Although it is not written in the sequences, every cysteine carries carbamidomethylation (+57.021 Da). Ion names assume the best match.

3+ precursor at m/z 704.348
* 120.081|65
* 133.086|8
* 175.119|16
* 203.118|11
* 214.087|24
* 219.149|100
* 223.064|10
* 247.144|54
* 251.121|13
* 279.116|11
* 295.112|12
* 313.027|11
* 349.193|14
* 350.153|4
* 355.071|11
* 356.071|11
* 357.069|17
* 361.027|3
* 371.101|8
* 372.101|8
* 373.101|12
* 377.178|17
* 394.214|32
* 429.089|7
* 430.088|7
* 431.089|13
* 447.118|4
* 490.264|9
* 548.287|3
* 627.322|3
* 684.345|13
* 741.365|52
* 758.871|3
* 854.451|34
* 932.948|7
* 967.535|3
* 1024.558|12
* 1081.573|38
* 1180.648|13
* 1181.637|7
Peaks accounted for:
y1+	175.119
y3+	377.178
y4+	490.264
y5+	627.322
y6+	684.345
y7+	741.365
y8+	854.451
y9+	967.535
y10+	1024.558
y11+	1081.573
y12+	1180.648
y18++	932.948
b2+	247.144
b3+	394.214
a2+	219.149
internal FM-CO	251.121
internal FM	279.116
internal FMA	350.153
immonium F	120.081
Candidate: FVFMAGMM[Oxidation]VGGILGGHLSDR (40%); else FVFMAGM[Oxidation]MVGGILGGHLSDR (35%); else FVFM[Oxidation]AGMMVGGILGGHLSDR (25%)
The site of the modification is ambiguous.
Protein match: Organic anion transporter 7 (SLC22A9, Q8IVM8)
Location: 150-169
Organism: Homo sapiens
Observed mass: 2110.022 Da

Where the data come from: Source organism: Homo sapiens. The protein sample was treated with trypsin for digestion. Fragmentation was carried out by HCD.